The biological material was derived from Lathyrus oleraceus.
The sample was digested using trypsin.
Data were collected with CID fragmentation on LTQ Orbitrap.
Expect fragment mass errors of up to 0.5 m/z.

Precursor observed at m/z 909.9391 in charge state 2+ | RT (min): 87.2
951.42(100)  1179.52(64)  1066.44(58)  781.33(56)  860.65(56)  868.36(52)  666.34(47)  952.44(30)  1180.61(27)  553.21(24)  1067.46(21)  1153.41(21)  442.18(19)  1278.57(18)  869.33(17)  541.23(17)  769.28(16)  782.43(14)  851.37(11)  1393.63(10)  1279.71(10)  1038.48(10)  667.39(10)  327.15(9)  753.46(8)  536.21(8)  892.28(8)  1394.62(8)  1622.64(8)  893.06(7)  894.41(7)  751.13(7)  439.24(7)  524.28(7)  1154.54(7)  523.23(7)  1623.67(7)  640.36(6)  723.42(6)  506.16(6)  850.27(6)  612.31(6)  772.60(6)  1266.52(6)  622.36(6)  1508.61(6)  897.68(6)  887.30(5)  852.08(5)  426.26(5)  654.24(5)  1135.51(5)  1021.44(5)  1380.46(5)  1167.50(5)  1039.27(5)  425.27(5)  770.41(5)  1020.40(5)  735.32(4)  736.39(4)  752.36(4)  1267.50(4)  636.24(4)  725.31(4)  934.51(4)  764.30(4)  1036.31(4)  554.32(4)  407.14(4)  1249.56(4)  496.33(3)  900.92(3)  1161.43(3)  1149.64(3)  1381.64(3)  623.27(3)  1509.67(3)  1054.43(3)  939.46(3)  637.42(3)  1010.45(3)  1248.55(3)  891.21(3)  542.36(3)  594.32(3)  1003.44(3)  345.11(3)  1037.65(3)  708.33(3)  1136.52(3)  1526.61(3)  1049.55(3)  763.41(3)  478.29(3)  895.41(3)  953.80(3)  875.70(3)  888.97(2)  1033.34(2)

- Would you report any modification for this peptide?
  Nope.

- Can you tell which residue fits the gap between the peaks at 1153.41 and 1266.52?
  The peaks are 113.11 apart, matching leucine or isoleucine (L/I) with residue mass 113.08.

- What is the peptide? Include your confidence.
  {"VPNDDVLDGIDINYEK": "almost certain, 99%"}

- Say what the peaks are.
  426.26 b4, 439.24 y3, 523.23 b5-18, 524.28 b5-17, 536.21 y4-17, 541.23 b5, 542.36 b5+i, 553.21 y4, 554.32 y4+i, 612.31 a6, 622.36 b6-18, 666.34 y5, 667.39 y5+i, 725.31 a7, 735.32 b7-18, 753.46 b7, 763.41 y6-18, 764.30 y6-17, 781.33 y6, 782.43 y6+i, 850.27 b8-18, 851.37 b8-17, 860.65 y15^2, 868.36 b8, 869.33 b8+i, 894.41 y7, 895.41 y7+i, 900.92 prec-18^2, 951.42 y8, 952.44 y8+i, 1010.45 a10, 1020.40 b10-18, 1021.44 b10-17, 1038.48 b10, 1066.44 y9, 1067.46 y9+i, 1135.51 b11-18, 1153.41 b11, 1154.54 b11+i, 1161.43 y10-18, 1179.52 y10, 1180.61 y10+i, 1248.55 b12-18, 1249.56 b12-17, 1266.52 b12, 1267.50 b12+i, 1278.57 y11, 1279.71 y11+i, 1393.63 y12, 1394.62 y12+i, 1508.61 y13, 1509.67 y13+i, 1526.61 b14-17, 1622.64 y14, 1623.67 y14+i